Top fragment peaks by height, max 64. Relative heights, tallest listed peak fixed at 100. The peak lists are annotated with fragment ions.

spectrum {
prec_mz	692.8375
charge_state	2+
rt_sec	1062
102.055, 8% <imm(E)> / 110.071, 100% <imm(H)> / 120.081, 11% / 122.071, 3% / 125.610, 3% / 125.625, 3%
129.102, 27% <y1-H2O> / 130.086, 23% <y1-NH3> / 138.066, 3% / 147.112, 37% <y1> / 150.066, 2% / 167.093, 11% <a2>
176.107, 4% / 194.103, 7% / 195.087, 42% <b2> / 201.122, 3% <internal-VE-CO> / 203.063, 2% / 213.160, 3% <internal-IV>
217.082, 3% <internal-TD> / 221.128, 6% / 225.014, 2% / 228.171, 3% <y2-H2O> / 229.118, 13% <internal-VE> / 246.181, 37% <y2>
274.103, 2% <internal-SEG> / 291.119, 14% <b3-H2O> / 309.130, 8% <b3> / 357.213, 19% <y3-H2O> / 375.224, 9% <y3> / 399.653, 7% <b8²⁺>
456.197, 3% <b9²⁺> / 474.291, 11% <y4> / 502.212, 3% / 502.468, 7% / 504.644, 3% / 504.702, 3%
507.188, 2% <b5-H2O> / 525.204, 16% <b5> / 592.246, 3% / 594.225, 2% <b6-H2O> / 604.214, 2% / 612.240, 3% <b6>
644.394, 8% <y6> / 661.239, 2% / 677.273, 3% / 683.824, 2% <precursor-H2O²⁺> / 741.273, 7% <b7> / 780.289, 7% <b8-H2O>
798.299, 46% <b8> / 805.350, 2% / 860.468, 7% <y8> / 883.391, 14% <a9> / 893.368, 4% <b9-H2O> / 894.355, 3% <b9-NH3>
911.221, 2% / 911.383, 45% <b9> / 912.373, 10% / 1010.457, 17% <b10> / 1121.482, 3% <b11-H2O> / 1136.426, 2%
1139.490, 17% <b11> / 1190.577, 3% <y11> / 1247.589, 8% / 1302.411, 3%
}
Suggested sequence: HGNTDSEGIVEVK
Confidence: 99%
Molecular formula: C57H93N17O23
Theoretical neutral mass: 1383.6630 Da
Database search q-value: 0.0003
Taxon: Homo sapiens
Neutral mass: 1383.660 Da

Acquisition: The study covers Mycobacterium tuberculosis and Homo sapiens. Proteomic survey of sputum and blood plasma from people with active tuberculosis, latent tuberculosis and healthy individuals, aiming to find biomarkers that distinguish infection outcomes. Sample details: material: blood plasma; extract: FASP tryptic digest. Protein cleavage by trypsin. Instrument used: Q Exactive. Fragmentation used: HCD.